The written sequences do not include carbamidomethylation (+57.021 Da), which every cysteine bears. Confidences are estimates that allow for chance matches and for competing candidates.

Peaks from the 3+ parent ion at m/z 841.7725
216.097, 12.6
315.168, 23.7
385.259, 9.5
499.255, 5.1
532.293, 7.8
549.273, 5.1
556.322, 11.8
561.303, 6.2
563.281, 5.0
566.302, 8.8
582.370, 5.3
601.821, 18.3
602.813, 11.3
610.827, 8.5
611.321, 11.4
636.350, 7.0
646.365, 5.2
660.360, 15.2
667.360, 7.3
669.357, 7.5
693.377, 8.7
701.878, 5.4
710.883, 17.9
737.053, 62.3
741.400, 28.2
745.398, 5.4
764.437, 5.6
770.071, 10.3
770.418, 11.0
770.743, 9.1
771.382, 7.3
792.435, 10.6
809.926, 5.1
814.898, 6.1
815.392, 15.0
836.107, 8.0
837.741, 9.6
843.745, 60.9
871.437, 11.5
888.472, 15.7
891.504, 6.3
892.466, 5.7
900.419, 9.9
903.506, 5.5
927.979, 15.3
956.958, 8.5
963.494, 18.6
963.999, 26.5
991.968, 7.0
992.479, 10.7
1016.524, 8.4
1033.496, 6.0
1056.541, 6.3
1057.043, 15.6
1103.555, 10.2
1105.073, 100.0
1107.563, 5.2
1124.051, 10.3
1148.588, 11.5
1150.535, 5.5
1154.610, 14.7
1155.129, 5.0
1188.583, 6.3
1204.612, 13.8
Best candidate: QGHSLIGVVNGSAVTSQFGQGNRPI
Match confidence: almost certain
Not ruled out: none
PTMs: none | Elemental formula: C108H175N35O35 | Theoretical neutral mass: 2522.2990 Da | Matched intensity: 34% | Neutral mass: 2522.296 Da | Cleavage: one end was not made by the enzyme
Identified fragments: {"y3": 385.259, "y5": 556.322, "y7": 741.400, "y8": 888.472, "y9": 1016.524, "y10": 1103.555, "y11": 1204.612, "y11++": 602.813, "b6": 636.350, "b7": 693.377, "b8": 792.435, "b9": 891.504, "b13++": 610.827, "b14++": 660.360, "b15++": 710.883, "y6-NH3": 667.360, "y8-NH3": 871.437, "b12-H2O++": 566.302, "b13-H2O++": 601.821, "b15-H2O++": 701.878, "b16-H2O++": 745.398, "b17-NH3++": 809.926, "p-NH3+++": 836.107, "int GSA": 216.097, "int GSAV": 315.168}

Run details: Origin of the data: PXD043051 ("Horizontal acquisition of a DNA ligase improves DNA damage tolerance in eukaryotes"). The sample analysed here came from Adineta vaga. The proteins had been digested by trypsin. For these measurements the instrument was timsTOF Pro.